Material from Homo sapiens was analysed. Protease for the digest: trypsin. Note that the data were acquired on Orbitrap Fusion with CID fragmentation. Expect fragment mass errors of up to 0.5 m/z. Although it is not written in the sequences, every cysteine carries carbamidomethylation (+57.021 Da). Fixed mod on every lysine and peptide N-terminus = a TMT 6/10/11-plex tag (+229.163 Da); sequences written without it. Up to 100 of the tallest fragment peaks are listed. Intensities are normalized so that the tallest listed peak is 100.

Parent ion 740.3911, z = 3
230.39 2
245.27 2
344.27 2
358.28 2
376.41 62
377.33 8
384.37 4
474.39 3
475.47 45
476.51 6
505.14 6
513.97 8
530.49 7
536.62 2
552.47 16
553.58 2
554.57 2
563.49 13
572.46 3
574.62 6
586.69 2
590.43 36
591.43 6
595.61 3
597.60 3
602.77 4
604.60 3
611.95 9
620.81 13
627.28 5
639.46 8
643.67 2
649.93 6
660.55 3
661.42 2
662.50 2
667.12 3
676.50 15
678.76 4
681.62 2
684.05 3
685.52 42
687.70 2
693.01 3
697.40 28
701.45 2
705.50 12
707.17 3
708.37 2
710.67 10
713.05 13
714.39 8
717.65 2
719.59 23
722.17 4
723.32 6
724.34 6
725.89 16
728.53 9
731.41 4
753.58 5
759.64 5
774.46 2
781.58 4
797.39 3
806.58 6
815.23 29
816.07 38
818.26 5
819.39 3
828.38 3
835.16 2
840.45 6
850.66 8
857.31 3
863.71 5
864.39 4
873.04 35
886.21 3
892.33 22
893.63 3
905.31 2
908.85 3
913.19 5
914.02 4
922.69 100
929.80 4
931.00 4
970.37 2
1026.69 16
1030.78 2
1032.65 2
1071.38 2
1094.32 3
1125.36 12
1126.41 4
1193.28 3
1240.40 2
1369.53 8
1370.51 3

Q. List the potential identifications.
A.
* PGPASGGSGEVDELFDVK 99%

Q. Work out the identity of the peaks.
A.
ion	m/z
y1	376.41
y1 isotope	377.33
b2	384.37
y2	475.47
y2 isotope	476.51
b10^2	513.97
b4	552.47
b4 isotope	553.58
b11^2	563.49
y3-H2O	572.46
y3	590.43
y3 isotope	591.43
b12-H2O^2	611.95
b12^2	620.81
b5	639.46
b13-H2O^2	676.50
b13^2	685.52
y4-H2O	719.59
y5	850.66
b16^2	873.04
b17^2	922.69
b10	1026.69

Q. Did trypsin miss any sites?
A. None present.

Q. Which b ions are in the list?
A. b2, b4, b5, b10, b11, b12, b13, b16 and b17.

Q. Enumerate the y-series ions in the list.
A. y1, y2, y3 and y5.